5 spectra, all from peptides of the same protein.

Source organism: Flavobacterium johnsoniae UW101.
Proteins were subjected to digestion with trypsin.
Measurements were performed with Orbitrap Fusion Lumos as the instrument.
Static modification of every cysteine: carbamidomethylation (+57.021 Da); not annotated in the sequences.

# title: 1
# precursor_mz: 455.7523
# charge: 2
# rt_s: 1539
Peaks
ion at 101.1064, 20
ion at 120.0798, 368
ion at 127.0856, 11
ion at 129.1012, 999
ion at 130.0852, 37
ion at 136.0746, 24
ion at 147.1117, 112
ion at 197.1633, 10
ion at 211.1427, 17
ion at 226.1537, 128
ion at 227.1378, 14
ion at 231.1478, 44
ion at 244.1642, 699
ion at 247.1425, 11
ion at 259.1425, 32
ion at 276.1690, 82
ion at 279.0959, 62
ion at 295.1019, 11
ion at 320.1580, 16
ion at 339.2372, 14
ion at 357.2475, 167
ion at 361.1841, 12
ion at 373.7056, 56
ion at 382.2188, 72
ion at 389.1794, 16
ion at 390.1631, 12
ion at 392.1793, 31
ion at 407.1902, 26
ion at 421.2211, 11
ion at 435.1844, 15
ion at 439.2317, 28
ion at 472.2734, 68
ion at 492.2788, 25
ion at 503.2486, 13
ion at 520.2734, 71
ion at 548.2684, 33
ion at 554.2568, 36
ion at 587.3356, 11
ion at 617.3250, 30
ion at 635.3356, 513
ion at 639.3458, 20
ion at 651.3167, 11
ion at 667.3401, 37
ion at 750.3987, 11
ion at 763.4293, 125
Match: FKYDLPK
Chance of being right: 99%
Annotated peaks: y1-H2O 129.1012; y2 244.1642; y5 635.3356; F immonium 120.0798; y3 357.2475; y2-H2O 226.1537; y6 763.4293; y1 147.1117; b2 276.1690; y6++ 382.2188; int(KYDL) 520.2734; y4 472.2734; int(YD) 279.0959; y6-NH3++ 373.7056; y1-NH3 130.0852; b5 667.3401; b4 554.2568; b2-NH3 259.1425; int(YDL) 392.1793; y5-H2O 617.3250; b3 439.2317; int(KYD) 407.1902; Y immonium 136.0746; a5 639.3458; K immonium 101.1064; int(LP) 211.1427; y3-H2O 339.2372; y2-NH3 227.1378; b3-H2O 421.2211

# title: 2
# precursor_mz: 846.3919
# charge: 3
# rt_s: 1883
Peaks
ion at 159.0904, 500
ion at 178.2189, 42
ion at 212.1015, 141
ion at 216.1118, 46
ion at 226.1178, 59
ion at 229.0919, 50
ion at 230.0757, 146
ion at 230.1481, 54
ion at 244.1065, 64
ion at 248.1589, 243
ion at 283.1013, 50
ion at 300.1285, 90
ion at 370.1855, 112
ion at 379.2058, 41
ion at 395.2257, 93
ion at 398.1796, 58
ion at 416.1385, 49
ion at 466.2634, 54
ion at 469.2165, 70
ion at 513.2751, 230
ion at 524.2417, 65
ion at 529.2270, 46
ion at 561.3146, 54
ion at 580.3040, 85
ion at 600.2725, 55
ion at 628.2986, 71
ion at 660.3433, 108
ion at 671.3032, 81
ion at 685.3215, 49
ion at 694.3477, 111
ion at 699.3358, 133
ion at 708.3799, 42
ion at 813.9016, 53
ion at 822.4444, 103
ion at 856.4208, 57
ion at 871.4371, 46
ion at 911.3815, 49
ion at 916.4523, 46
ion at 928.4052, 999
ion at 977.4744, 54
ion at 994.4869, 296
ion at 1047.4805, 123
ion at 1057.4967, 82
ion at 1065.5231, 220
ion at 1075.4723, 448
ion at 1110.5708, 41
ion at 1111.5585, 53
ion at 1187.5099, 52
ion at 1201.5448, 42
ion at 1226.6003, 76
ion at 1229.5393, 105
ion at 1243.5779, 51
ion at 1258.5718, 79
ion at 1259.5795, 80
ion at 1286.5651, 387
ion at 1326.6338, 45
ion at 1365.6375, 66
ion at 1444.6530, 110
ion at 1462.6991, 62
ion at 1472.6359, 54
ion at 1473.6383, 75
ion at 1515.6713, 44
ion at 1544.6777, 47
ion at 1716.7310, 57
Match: GGDADIRQDFPGGWAGDKNNAFTK
Chance of being right: 99%
Annotated peaks: b9 928.4052; W immonium 159.0904; b10 1075.4723; b13 1286.5651; y9 994.4869; y2 248.1589; int(DIRQ) 513.2751; y10 1065.5231; b3 230.0757; int(PGG) 212.1015; a10 1047.4805; y6 694.3477; a14 1444.6530; b12 1229.5393; y7 822.4444; y3 395.2257; int(NNA) 300.1285; y5 580.3040; a13 isotope 1259.5795; a13 1258.5718; b14 isotope 1473.6383; int(PGGWA) 469.2165; y13 1365.6375; int(GW) 244.1065; y14 1462.6991; int(PGGW) 398.1796; b14 1472.6359; y4 466.2634; y2-H2O 230.1481; b23-NH3++ 1187.5099; b4-H2O 283.1013; int(NN) 229.0919; b9-NH3 911.3815; b7 685.3215; b5 416.1385; int(GW-CO) 216.1118; b6 529.2270; a12 1201.5448

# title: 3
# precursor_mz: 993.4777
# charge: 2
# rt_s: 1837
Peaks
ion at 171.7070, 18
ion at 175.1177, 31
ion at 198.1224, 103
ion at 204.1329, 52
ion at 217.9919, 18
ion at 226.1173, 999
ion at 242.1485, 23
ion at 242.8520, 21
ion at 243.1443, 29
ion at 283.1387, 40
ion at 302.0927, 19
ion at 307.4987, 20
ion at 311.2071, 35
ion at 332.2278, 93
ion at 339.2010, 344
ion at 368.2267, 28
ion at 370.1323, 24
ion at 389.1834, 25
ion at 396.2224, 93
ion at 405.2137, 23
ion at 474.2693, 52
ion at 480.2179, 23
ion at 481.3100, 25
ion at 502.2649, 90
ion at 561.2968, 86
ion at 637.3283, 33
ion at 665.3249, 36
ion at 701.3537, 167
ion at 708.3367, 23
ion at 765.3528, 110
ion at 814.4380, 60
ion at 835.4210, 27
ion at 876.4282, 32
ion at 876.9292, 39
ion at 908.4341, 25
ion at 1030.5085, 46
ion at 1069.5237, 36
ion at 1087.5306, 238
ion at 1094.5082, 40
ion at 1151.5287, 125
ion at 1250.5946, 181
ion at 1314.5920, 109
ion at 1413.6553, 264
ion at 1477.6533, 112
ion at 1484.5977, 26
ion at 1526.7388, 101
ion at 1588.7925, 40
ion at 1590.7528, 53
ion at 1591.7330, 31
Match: GIPQIYYGSEIGM[+15.9949]GGDKGK
Chance of being right: 99%
Annotated peaks: int(IPQ) 339.2010; y14-CH4SO 1413.6553; y12-CH4SO 1087.5306; y13-CH4SO 1250.5946; y8-CH4SO 701.3537; y12 1151.5287; y14 1477.6533; y8 765.3528; y13 1314.5920; y15-CH4SO 1526.7388; y3 332.2278; b4 396.2224; int(PQIY) 502.2649; y6 561.2968; y9-CH4SO 814.4380; y15 1590.7528; y2 204.1329; y11-CH4SO 1030.5085; y11 1094.5082; y17-CH4SO++ isotope 876.9292; int(PQIYY) 665.3249; y17-CH4SO++ 876.4282; a4 368.2267; b7 835.4210; y17++ 908.4341; y7 708.3367; int(QIY) 405.2137

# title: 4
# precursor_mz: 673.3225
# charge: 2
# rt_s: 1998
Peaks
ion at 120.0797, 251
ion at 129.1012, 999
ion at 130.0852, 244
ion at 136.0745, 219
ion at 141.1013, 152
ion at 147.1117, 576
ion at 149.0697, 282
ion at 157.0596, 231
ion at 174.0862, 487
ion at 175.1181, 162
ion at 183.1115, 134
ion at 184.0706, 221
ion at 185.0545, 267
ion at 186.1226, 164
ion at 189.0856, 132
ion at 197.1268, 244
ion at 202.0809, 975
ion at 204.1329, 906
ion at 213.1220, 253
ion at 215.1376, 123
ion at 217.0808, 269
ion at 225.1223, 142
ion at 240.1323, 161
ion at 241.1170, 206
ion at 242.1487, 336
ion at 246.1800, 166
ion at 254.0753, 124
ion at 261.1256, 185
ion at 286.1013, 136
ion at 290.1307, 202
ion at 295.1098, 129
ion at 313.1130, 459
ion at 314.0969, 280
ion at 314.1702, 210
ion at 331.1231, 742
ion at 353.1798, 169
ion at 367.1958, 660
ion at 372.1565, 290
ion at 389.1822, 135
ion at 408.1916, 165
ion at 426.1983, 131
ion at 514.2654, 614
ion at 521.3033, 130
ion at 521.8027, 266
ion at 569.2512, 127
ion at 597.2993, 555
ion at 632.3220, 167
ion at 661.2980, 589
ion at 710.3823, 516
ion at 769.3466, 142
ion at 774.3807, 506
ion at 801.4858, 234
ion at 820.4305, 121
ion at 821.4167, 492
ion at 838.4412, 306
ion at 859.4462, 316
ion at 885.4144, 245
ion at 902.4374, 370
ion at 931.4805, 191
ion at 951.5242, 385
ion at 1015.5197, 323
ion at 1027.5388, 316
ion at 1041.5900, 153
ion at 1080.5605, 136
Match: NSELQIM[+15.9949]FYGK
Chance of being right: 99%
Annotated peaks: y1-H2O 129.1012; b2 202.0809; y2 204.1329; b3 331.1231; y3 367.1958; y4 514.2654; y5 661.2980; y1 147.1117; y5-CH4SO 597.2993; y6-CH4SO 710.3823; y6 774.3807; a2 174.0862; b3-H2O 313.1130; y8-CH4SO 951.5242; y7 902.4374; int(LQ) 242.1487; y8 1015.5197; y7-CH4SO 838.4412; b3-NH3 314.0969; int(SE) 217.0808; b2-NH3 185.0545; F immonium 120.0797; y7-NH3 885.4144; y1-NH3 130.0852; b2-H2O 184.0706; Y immonium 136.0745; int(IM[+15.9949]) 261.1256; int(IM[+15.9949]F) 408.1916; y2-H2O 186.1226; y9-CH4SO 1080.5605; int(QIM[+15.9949]) 389.1822; int(SE-CO) 189.0856; b4-H2O 426.1983; int(M[+15.9949]F) 295.1098

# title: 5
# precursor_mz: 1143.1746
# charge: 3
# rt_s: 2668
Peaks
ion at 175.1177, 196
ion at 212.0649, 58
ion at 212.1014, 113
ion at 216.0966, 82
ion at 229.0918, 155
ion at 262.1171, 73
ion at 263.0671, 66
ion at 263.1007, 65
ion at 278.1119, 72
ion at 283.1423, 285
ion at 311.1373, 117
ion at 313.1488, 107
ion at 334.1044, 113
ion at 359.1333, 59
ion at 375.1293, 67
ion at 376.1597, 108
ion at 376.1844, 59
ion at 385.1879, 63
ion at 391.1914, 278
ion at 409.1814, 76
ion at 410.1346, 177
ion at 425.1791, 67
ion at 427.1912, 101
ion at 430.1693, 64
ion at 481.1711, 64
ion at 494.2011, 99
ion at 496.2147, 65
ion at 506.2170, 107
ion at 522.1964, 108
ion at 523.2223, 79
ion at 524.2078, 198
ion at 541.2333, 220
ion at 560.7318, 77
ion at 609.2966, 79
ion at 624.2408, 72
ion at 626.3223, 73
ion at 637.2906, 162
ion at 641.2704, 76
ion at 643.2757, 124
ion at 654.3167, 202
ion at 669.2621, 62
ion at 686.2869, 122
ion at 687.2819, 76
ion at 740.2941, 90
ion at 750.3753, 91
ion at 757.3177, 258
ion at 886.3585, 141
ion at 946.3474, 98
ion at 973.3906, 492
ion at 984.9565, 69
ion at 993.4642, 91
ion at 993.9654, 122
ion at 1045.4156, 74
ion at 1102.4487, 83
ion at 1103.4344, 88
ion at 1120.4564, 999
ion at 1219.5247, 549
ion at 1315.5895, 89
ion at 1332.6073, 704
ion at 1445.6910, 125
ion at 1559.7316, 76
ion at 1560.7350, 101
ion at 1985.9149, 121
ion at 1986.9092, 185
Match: FYNNFAM[+15.9949]DFLYPNTNNILVFSENHDTDR
Chance of being right: 99%
Annotated peaks: y9 1120.4564; y11 1332.6073; y10 1219.5247; y8 973.3906; a2 283.1423; y3 391.1914; b6 757.3177; int(PNTNN) 541.2333; int(PNTNNI) 654.3167; y1 175.1177; y17 isotope 1986.9092; int(M[+15.9949]DF) 410.1346; int(NN) 229.0918; y7 886.3585; y12 1445.6910; y5 643.2757; y17++ isotope 993.9654; b5 686.2869; y17 1985.9149; b2 311.1373; int(PN) 212.1014; int(AM[+15.9949]D) 334.1044; int(NNF) 376.1597; b4-NH3 522.1964; y4 506.2170; int(PNT) 313.1488; int(PNTN) 427.1912; y13 isotope 1560.7350; y17++ 993.4642; b6-NH3 740.2941; y11-NH3 1315.5895; y9-NH3 1103.4344; y9-H2O 1102.4487; int(NT) 216.0966; int(M[+15.9949]DFL) 523.2223; y9++ 560.7318; y13 1559.7316; int(NF) 262.1171; int(YN) 278.1119; y17-NH3++ 984.9565; b3 425.1791; int(M[+15.9949]D) 263.0671; int(DF) 263.1007; int(FAM[+15.9949]D) 481.1711; b5-NH3 669.2621; int(DFL) 376.1844

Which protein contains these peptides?
Candidate alpha glycosidase Glycoside hydrolase family 13 (Fjoh_1399, A5FK36).

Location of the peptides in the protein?
NSELQIMFYGK (41-51), FYNNFAMDFLYPNTNNILVFSENHDTDR (418-445), FKYDLPK (450-456), GIPQIYYGSEIGMGGDKGK (469-487), GGDADIRQDFPGGWAGDKNNAFTK (488-511).

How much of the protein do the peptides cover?
14% of the protein: 89 of 620 residues.